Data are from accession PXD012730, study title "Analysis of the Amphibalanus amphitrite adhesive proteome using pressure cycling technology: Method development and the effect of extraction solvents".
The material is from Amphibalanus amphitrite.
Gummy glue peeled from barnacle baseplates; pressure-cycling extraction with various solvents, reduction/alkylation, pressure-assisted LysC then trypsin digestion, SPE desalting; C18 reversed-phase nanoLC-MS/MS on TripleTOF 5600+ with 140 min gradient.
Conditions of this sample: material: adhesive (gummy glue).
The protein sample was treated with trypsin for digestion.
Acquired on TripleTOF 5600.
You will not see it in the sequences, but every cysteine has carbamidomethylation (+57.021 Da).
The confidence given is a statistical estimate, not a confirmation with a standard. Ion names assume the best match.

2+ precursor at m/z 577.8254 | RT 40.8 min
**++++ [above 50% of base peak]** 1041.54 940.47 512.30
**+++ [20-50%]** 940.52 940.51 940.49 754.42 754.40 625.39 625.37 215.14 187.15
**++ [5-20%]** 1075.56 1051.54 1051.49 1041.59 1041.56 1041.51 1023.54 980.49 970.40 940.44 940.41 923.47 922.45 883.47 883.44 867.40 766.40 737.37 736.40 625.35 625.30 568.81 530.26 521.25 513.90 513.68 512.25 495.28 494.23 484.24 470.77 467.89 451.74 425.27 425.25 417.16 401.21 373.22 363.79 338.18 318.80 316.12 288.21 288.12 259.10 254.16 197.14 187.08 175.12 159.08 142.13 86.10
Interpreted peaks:
175.12: y1
187.15: a2
197.14: b2-18
215.14: b2
254.16: b3-18
259.10: int EE
288.12: int TGE
288.21: y2
338.18: int ISH
373.22: a4
401.21: b4
417.16: int TGEE
425.27: y3
495.28: y4-17
512.25: b5-18
512.30: y4
521.25: y9^2
530.26: b5
568.81: p-18^2
625.30: b6-18
625.37: y5
736.40: y6-18
737.37: y6-17
754.42: y6
867.40: b8
883.47: y7
922.45: y8-18
923.47: y8-17
940.49: y8
980.49: b9
1023.54: y9-18
1041.54: y9
Match: LTGEEISHLR (confident, 99%)
Modified residues: none | Precursor error: +23.5 ppm | Matched intensity: 52% | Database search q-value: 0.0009 | Order not shown by the fragments: none